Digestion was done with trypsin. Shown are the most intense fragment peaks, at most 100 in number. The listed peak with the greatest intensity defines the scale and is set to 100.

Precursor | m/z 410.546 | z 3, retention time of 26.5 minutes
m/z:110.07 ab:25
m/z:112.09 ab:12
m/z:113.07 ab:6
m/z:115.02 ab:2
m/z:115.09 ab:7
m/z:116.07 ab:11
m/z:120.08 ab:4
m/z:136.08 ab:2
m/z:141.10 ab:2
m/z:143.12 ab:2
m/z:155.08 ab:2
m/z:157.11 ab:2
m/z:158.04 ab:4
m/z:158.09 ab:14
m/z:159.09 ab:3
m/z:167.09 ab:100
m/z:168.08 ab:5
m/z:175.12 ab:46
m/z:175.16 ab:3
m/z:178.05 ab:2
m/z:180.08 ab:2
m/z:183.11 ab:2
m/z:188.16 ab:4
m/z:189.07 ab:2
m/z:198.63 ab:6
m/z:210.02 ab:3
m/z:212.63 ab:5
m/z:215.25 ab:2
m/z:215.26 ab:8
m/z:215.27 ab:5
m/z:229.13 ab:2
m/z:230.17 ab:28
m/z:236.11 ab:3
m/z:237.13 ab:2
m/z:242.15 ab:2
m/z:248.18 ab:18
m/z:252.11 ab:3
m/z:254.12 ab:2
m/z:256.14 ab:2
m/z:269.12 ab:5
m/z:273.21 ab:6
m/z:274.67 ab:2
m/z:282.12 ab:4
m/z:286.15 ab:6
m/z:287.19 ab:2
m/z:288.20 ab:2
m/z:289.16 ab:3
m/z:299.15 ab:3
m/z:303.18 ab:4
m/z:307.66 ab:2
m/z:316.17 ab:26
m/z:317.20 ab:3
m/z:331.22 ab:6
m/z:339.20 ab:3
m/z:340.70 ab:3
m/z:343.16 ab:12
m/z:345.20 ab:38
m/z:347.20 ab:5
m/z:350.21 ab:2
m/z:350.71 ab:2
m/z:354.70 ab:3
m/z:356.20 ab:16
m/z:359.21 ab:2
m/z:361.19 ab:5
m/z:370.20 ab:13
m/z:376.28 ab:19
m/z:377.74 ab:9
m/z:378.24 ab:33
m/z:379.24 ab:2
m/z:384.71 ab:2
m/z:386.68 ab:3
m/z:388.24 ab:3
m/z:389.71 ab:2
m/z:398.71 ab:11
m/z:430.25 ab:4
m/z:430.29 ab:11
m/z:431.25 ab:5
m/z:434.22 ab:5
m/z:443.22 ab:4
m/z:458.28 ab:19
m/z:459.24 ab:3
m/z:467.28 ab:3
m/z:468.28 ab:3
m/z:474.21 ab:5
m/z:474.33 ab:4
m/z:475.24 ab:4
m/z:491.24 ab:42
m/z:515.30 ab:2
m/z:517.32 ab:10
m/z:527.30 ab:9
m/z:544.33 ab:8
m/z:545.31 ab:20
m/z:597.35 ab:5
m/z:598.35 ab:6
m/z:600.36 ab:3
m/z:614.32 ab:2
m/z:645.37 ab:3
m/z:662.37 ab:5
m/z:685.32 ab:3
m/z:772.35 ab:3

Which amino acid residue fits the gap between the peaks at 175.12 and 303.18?
Spacing 128.06 -> glutamine (Q), residue mass 128.06.

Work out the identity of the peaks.
175.12 (y1 +R); 303.18 (y2 +Q); 434.22 (y3 +M); 491.24 (y4 +G); 685.32 (y5 +H(cam)); 343.16 (y5++); 772.35 (y6 +S); 386.68 (y6++); 443.22 (y7++ +L); 345.20 (b1 +(tmt)-D); 458.28 (b2 +L); 545.31 (b3 +S); 370.20 (b4++ +H(cam)); 398.71 (b5++ +G); 157.11 (y1-H2O); 158.09 (y1-NH3); 286.15 (y2-NH3); 474.21 (y4-NH3); 527.30 (b3-H2O); 361.19 (b4-H2O++); 389.71 (b5-H2O++); 317.20 (a1); 430.29 (a2); 517.32 (a3); 110.07 (immonium H); 112.09 (immonium R-NH3); 230.17 (tag ion)

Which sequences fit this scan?
(tmt)-DLSH(cam)GMQR 90%

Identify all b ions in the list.
b1, b2, b3, b4 and b5.

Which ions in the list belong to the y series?
y1, y2, y3, y4, y5, y6 and y7.

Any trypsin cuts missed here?
Count: 0.

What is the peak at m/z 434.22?
The peak at m/z 434.22 is the ion y3, which here means the last 3 residues (MQR), charge 1+.